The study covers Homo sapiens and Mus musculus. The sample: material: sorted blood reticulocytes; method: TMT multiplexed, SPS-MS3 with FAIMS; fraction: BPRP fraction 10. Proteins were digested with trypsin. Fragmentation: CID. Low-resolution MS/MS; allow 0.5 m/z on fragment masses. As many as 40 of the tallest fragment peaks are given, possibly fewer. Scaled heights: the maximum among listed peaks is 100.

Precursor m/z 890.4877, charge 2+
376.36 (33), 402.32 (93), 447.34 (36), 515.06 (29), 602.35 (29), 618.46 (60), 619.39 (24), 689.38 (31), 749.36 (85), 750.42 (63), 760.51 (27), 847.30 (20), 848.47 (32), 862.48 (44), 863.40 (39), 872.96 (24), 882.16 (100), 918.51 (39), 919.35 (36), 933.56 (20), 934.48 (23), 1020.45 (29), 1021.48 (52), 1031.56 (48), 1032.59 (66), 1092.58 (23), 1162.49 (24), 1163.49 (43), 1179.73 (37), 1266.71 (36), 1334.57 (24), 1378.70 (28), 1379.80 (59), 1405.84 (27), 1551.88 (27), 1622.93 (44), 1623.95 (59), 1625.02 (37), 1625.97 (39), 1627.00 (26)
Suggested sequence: [TMT6plex]-GDLSSASAIMGNAK[TMT6plex] [0.99]
Modifications: a TMT 6/10/11-plex tag on the N-terminus and a TMT 6/10/11-plex tag on K14; Monoisotopic mass: 1778.9602 Da; Intensity explained: 41%; Bond coverage: 10 of 13; Observed mass: 1778.961 Da
Assigned peaks: 376.36 -> y1; 402.32 -> b2; 447.34 -> y2; 602.35 -> b4; 618.46 -> y4; 619.39 -> y4 iso1; 689.38 -> b5; 749.36 -> y5; 760.51 -> b6; 847.30 -> b7; 862.48 -> y6; 918.51 -> b8; 933.56 -> y7; 1020.45 -> y8; 1031.56 -> b9; 1162.49 -> b10; 1378.70 -> y12